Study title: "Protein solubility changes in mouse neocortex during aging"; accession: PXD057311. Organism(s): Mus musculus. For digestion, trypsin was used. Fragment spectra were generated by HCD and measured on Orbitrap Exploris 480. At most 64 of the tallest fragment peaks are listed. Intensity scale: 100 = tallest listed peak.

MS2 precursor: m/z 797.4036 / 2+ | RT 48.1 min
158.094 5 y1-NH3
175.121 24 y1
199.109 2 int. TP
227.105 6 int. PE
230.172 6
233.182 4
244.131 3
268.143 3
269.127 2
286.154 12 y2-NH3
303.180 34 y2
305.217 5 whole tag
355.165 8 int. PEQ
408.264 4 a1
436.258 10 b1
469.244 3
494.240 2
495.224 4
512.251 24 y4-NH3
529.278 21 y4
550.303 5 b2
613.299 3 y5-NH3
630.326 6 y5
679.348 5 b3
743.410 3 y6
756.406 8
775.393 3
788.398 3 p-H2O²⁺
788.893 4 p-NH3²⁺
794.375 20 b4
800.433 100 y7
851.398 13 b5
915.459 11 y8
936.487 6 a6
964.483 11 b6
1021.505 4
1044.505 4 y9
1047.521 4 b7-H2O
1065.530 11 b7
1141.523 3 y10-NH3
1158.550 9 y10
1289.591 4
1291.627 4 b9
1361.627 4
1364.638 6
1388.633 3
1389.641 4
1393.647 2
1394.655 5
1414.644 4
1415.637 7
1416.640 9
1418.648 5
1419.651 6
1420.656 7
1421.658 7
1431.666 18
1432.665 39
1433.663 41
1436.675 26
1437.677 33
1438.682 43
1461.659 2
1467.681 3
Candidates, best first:
- (+304.21)-MNEDGLTPEQR - 0.99
Molecular formula: C59[13C]7H109N17[15N]2O24S; Error: +8.6 ppm; Explained intensity: 54%; Bond coverage: 9 of 10; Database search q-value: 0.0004; Organism: Mus musculus; Measured neutral mass: 1592.793 Da